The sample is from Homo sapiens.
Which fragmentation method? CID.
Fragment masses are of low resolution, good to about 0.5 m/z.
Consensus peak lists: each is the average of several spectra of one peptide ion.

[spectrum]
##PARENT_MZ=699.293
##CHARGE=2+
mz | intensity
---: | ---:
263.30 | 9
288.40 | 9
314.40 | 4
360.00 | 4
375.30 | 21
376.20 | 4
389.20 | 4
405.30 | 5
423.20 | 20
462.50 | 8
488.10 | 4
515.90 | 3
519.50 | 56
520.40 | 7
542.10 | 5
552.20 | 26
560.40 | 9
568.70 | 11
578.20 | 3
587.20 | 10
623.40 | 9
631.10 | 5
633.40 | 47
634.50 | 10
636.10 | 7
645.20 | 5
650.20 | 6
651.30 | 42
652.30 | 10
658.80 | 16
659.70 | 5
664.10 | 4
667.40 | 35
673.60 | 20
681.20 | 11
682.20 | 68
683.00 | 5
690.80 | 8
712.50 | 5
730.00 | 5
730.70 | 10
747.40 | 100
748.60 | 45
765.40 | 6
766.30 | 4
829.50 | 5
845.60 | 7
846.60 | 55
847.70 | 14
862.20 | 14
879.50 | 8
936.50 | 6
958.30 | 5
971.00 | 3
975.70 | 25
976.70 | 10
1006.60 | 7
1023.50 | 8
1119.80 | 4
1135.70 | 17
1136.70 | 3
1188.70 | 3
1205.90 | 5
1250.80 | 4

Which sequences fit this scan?
M[+15.9949]DC[+57.0215]EVNNGSSLR
ID confidence: 99%

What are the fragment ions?
* 263.30 = b2
* 288.40 = y2
* 375.30 = y3
* 376.20 = y3 isotope
* 405.30 = b3-H2O
* 423.20 = b3
* 462.50 = y4
* 519.50 = y5
* 520.40 = y5 isotope
* 552.20 = b4
* 568.70 = y10++
* 623.40 = a5
* 633.40 = y6
* 634.50 = y6 isotope
* 651.30 = b5
* 652.30 = b5 isotope
* 747.40 = y7
* 748.60 = y7 isotope
* 765.40 = b6
* 766.30 = b6 isotope
* 829.50 = y8-NH3
* 846.60 = y8
* 847.70 = y8 isotope
* 879.50 = b7
* 936.50 = b8
* 975.70 = y9
* 976.70 = y9 isotope
* 1023.50 = b9
* 1135.70 = y10
* 1136.70 = y10 isotope
* 1250.80 = y11

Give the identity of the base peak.
Peak m/z 747.40 -> y7: the last 7 residues (NNGSSLR), charge 1+.

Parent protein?
BH3-interacting domain death agonist (BID, P55957), residues 1 to 12.

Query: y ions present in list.
y2, y3, y4, y5, y6, y7, y8, y9, y10 and y11.

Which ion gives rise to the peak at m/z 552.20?
The m/z 552.20 peak is b4, meaning the first 4 residues (MDCE), charge 1+.